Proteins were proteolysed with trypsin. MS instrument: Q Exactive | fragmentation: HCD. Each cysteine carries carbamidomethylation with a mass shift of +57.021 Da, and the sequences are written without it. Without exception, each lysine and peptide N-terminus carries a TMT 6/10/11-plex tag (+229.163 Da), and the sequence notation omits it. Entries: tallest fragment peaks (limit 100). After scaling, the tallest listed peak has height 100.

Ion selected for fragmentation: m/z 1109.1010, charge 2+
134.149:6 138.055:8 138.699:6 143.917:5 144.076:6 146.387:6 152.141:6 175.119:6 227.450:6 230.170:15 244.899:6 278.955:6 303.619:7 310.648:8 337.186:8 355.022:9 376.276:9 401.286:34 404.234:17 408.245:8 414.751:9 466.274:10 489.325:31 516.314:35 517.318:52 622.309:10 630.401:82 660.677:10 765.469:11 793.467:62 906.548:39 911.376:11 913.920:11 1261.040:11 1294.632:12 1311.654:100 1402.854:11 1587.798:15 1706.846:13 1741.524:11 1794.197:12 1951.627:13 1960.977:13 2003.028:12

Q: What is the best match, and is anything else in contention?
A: SSLLYLPPEQQTDDLLR (confidence 99%)

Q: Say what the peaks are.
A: y1 at 175.119; intact tag at 230.170; y3 at 401.286; b2 at 404.234; a3 at 489.325; y4 at 516.314; b3 at 517.318; b4 at 630.401; a5 at 765.469; b5 at 793.467; b6 at 906.548; y11-NH3 at 1294.632; y11 at 1311.654; y13 at 1587.798